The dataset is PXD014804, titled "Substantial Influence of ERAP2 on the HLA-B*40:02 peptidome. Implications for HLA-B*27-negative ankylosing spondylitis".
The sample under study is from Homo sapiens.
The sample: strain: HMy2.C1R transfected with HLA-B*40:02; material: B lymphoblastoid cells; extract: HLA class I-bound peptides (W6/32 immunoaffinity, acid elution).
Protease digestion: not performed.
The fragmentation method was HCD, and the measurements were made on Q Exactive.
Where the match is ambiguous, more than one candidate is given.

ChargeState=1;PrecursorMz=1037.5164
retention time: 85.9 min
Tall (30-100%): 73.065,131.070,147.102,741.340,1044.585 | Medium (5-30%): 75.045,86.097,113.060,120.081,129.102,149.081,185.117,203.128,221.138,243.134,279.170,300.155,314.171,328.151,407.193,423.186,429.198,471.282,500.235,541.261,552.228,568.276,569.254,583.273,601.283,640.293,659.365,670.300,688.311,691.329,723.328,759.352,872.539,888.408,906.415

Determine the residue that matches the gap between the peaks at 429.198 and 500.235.
Gap of 71.037 observed, consistent with residue mass 71.037 for alanine (A).

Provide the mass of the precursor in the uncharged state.
The expression (m/z − 1.00728) × 1 evaluates to 1036.509 Da.

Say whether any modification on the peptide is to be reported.
No modification to report.

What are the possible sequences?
{"GELEATSAFL": "99%"}

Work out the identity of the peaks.
279.170 → y2
300.155 → b3
429.198 → b4
500.235 → b5
601.283 → b6
688.311 → b7
759.352 → b8
906.415 → b9
583.273 → b6-18
670.300 → b7-18
741.340 → b8-18
888.408 → b9-18
314.171 → internal LEA
407.193 → internal TSAF
86.097 → imm L/I
120.081 → imm F